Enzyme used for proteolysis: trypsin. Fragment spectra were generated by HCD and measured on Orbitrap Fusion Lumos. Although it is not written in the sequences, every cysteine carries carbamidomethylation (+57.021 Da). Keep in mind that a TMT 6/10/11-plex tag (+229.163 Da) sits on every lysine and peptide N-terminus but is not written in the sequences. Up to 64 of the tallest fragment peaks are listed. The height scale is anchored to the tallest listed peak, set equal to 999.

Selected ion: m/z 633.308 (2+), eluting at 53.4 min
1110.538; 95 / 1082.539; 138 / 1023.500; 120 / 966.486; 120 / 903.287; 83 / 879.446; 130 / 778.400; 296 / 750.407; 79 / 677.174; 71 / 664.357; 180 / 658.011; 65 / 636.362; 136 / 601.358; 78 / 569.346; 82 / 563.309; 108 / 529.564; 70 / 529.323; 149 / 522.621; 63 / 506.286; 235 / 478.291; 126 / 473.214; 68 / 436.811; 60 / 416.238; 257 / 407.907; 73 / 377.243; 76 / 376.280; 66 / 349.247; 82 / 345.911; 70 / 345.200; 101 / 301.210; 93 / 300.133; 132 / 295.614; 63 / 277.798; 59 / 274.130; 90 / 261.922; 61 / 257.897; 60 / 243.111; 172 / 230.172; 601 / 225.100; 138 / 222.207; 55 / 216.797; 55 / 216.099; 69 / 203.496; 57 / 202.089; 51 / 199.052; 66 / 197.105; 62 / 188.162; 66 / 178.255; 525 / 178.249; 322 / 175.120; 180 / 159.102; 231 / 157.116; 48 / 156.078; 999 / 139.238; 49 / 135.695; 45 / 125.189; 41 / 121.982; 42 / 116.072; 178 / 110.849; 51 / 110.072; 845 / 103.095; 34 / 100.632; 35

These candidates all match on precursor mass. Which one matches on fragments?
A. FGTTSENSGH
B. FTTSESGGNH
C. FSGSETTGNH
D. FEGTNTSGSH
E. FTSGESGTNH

Option D, FEGTNTSGSH.

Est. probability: 0.99
Fragment matches: y1 156.078 | imm. H 110.072 | whole tag 230.172 | b5 778.400 | b2 506.286 | b4 664.357 | y2 243.111 | y2-H2O 225.100 | a9 1082.539 | a4 636.362 | y3 300.133 | b6 879.446 | a2 478.291 | b8 1023.500 | b7 966.486 | b3 563.309 | b9 1110.538 | a1 349.247 | a5 750.407 | b1 377.243 | int(TN) 216.099